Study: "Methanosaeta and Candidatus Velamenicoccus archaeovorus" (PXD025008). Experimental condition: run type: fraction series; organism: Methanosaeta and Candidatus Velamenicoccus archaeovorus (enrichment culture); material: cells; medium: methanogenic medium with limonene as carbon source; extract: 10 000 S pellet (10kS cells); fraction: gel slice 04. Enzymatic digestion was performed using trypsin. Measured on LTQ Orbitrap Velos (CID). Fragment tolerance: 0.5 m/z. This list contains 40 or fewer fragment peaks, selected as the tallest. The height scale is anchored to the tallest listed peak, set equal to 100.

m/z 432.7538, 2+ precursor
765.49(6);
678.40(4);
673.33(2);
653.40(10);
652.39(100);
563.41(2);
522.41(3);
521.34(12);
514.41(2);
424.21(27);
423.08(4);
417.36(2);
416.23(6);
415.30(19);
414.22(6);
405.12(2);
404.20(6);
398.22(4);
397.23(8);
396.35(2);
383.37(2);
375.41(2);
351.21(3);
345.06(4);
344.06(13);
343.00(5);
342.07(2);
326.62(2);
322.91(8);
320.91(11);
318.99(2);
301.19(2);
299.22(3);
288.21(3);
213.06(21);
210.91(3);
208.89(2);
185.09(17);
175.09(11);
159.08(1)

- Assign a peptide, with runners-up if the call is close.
  VLMGLGFK, 95%

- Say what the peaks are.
  652.39 (y6), 213.06 (b2), 185.09 (a2), 344.06 (b3), 521.34 (y5), 653.40 (y6 isotope), 765.49 (y7), 351.21 (y3), 522.41 (y5 isotope), 514.41 (b5)

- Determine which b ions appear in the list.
  b2, b3 and b5.

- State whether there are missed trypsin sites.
  Missed sites: 0.

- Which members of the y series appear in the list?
  y3, y5, y6 and y7.

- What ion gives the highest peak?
  Assignment for m/z 652.39: y6, i.e. the last 6 residues (MGLGFK), charge 1+.